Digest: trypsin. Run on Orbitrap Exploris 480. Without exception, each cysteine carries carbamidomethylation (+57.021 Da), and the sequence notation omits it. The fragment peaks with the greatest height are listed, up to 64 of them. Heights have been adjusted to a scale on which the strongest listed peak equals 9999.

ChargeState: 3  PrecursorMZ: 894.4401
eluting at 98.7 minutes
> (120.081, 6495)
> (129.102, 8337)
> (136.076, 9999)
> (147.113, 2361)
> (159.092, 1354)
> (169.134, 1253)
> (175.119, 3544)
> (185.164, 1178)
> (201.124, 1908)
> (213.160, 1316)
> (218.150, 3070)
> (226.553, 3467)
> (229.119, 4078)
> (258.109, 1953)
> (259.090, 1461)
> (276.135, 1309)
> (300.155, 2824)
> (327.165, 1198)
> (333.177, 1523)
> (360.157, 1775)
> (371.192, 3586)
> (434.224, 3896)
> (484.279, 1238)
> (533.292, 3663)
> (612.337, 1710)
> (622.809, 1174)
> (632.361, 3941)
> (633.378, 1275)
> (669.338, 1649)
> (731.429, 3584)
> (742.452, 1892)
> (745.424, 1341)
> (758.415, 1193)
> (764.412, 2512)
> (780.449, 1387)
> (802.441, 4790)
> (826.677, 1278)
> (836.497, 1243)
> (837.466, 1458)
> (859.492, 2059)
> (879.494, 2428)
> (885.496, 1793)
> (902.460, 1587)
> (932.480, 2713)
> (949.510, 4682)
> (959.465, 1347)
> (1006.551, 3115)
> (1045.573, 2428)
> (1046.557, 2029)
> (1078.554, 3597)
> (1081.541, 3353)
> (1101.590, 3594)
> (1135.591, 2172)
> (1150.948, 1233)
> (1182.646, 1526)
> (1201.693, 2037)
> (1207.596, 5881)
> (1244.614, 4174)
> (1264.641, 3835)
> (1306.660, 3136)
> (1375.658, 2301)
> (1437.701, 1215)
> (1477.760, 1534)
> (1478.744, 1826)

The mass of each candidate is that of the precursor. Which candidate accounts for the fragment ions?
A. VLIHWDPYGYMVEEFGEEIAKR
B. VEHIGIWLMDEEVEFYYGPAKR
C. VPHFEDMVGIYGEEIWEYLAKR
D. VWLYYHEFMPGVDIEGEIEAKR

Candidate A. A count of matched b and y ions gives 15 for A, 2 for B, 1 for C and 3 for D.

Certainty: 0.99
Fragment annotation: {"imm. F": 120.081, "imm. Y": 136.076, "imm. W": 159.092, "y1+": 175.119, "a2+": 185.164, "b2+": 213.160, "MVE internal": 360.157, "b10++": 622.809, "y6+": 745.424, "b6+": 764.412, "y7+": 802.441, "y8-NH3+": 932.480, "y8+": 949.510, "y16++": 959.465, "y9+": 1078.554, "b9+": 1081.541, "y10+": 1207.596, "b10+": 1244.614, "y11+": 1306.660, "b11+": 1375.658, "y12+": 1437.701}